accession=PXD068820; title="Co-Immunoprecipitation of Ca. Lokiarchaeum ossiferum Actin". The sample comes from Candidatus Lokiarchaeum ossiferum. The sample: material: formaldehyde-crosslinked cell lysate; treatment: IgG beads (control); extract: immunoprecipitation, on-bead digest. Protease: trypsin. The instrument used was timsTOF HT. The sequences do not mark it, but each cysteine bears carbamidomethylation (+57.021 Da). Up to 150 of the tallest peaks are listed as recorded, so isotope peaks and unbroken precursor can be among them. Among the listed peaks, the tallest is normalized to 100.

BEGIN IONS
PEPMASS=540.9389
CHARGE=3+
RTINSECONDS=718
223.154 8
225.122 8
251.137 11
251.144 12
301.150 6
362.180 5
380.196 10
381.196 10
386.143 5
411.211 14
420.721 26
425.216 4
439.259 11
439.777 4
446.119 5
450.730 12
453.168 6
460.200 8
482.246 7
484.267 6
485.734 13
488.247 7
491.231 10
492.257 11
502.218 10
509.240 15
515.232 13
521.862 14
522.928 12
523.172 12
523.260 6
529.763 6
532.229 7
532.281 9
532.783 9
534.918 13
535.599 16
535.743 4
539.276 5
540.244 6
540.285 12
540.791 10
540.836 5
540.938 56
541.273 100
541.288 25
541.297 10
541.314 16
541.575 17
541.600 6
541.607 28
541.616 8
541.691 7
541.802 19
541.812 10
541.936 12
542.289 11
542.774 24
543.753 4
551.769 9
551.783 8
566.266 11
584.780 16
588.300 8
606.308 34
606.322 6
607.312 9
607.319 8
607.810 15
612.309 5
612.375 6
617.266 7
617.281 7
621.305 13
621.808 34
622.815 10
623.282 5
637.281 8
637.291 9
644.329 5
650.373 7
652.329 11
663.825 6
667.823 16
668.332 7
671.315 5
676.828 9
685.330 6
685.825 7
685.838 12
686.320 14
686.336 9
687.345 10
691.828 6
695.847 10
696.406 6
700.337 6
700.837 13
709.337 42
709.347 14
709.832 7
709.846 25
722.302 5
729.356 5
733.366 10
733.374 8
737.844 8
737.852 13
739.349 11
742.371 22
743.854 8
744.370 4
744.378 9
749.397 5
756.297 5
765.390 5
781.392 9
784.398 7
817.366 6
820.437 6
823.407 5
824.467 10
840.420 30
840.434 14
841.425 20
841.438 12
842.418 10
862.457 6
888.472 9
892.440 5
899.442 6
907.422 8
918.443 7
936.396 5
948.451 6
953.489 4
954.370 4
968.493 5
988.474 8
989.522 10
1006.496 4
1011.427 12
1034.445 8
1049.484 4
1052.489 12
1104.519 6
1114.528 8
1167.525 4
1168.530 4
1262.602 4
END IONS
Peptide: HLEEGSKPHSTVDGK (0.99)
PTMs: none; Chemical formula: C68H109N21O25; Theoretical neutral mass: 1619.7903 Da; Precursor mass error: +2.8 ppm; Explained intensity: 35%; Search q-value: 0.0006; Organism: Candidatus Lokiarchaeum; Neutral mass: 1619.795 Da
Annotated peaks: 223.154 is a2; 251.137 is y5-18^2+; 301.150 is y3-18; 362.180 is b3-18; 380.196 is b3; 420.721 is y8^2+; 425.216 is int. HSTV; 491.231 is b4-18; 509.240 is b4; 540.938 is prec^3+; 541.273 is prec^3+ iso1; 542.774 is b10-18^2+; 551.769 is b10^2+; 566.266 is b5; 588.300 is y6-18; 606.308 is y6; 607.312 is y6 iso1; 612.309 is y12-18^2+; 621.305 is y12^2+; 637.291 is int. PHSTVD; 676.828 is y13-18^2+; 685.825 is y13^2+; 700.337 is b13-18^2+; 700.837 is b13-17^2+; 709.337 is b13^2+; 709.832 is b13^2+ iso1; 733.366 is y14-18^2+; 737.852 is b14^2+; 742.371 is y14^2+; 781.392 is b7; 823.407 is y8-17; 840.420 is y8; 841.425 is y8 iso1